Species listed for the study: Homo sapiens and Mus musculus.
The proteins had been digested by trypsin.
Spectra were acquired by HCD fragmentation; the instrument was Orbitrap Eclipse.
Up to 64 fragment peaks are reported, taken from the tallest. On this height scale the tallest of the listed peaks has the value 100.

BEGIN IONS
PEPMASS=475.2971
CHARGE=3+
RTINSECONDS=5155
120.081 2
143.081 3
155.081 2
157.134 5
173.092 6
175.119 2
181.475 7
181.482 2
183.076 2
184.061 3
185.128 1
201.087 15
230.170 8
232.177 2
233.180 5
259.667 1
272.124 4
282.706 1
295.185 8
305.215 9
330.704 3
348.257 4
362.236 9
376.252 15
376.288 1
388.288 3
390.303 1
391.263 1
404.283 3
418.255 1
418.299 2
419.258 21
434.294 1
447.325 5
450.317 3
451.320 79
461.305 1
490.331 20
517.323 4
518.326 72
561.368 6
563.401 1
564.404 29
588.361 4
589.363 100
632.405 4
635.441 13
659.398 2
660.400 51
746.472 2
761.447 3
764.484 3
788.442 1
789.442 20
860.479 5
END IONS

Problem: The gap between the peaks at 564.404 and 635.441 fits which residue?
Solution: The residue matching the gap of 71.037 is alanine (A), residue mass 71.037.

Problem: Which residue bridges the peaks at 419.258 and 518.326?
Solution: Observed 99.068, residue mass 99.068, matched to valine (V).

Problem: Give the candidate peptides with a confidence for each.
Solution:
1. [+304.2071]-GGVAAEALK[+304.2071] (99%)

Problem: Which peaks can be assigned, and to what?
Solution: {"y1": 451.320, "y2": 564.404, "y2^2+": 282.706, "y3": 635.441, "y4": 764.484, "b1": 362.236, "b2": 419.258, "b3": 518.326, "b4": 589.363, "b5": 660.400, "b6": 789.442, "b7": 860.479, "y1-17": 434.294, "y4-18": 746.472, "a2": 391.263, "a3": 490.331, "a4": 561.368, "a5": 632.405, "a6": 761.447, "int AA": 143.081, "int AL-28": 157.134, "int AE-28": 173.092, "int AE-18": 183.076, "int AL": 185.128, "int AE": 201.087, "int AAE": 272.124, "cleaved tag": 305.215}

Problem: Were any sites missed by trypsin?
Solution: No.

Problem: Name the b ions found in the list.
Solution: b1, b2, b3, b4, b5, b6 and b7.